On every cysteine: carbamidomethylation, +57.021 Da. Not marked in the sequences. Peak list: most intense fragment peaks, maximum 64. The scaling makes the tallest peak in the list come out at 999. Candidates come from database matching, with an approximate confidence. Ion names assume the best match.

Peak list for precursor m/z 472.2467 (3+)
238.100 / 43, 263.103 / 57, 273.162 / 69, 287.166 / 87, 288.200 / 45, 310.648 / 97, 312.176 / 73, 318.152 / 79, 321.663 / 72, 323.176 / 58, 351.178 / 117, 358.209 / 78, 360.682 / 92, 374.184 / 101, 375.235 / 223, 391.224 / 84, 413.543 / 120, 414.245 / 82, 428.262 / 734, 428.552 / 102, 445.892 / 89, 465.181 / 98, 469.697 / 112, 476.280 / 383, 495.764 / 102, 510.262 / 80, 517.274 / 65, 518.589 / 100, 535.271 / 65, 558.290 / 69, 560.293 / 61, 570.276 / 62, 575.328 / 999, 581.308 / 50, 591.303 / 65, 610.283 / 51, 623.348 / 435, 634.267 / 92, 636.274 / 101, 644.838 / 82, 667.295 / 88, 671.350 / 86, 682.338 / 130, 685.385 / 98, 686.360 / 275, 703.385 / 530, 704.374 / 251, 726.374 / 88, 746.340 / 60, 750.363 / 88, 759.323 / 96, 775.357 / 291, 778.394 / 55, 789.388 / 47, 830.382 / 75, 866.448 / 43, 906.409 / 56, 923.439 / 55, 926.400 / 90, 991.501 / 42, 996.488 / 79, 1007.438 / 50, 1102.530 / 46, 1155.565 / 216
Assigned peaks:
ion	m/z
y5	623.348
y4	476.280
b5-NH3	775.357
y3	375.235
y3-NH3	358.209
y5²⁺	312.176
y2	288.200
Possible sequences:
1) WKWYQFTSLR, good, 90%
Chemical formula: C70H95N17O15 | Calculated monoisotopic mass: 1413.7194 Da | Precursor mass error: -0.8 ppm | Bond coverage: 4 of 9 | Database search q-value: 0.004 | Neutral mass: 1413.718 Da | Order not shown by the fragments: W1-Q5, L9-R10

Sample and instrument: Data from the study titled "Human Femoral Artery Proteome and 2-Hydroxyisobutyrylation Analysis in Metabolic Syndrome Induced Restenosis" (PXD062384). Sample from Homo sapiens. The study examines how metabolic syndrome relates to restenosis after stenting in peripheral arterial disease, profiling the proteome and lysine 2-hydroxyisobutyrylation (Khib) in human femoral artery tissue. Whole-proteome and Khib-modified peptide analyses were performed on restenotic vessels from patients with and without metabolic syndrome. The proteins were cleaved with trypsin. The instrument used was timsTOF Pro. Fragment peaks have been charge-reduced to 1+ wherever their charge could be determined.